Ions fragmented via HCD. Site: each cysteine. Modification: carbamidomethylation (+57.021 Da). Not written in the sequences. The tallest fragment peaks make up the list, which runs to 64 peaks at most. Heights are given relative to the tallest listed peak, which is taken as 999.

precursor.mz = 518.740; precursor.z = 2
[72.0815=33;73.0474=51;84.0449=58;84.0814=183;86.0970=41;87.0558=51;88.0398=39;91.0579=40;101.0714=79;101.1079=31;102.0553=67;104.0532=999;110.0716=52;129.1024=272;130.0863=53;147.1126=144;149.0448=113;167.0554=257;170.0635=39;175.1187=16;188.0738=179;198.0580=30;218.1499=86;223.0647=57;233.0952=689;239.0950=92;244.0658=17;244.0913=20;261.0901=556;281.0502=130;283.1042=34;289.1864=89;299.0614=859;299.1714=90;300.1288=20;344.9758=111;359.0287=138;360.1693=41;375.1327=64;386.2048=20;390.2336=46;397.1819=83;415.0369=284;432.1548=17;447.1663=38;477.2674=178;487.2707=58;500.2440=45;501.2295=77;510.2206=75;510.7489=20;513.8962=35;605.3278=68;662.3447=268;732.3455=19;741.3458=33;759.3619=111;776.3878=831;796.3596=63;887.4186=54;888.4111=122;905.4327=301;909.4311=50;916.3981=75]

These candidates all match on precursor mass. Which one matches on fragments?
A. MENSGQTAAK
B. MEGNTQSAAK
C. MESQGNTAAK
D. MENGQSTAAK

Result: D, MENGQSTAAK. Matched b and y ions: 9 for A, 8 for B, 7 for C and 12 for D.

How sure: 0.99
Peak labels:
  147.1126 y1
  218.1499 y2
  289.1864 y3
  390.2336 y4
  477.2674 y5
  605.3278 y6
  662.3447 y7
  776.3878 y8
  905.4327 y9
  261.0901 b2
  375.1327 b3
  432.1548 b4
  129.1024 y1-H2O
  130.0863 y1-NH3
  759.3619 y8-NH3
  887.4186 y9-H2O
  888.4111 y9-NH3
  233.0952 a2
  510.2206 precursor-NH3²⁺
  244.0913 int EN
  300.1288 int NGQ
  84.0449 imm(E-H2O)
  84.0814 imm(K-NH3)
  87.0558 imm(N)
  101.0714 imm(Q)
  101.1079 imm(K)
  102.0553 imm(E)
  104.0532 imm(M)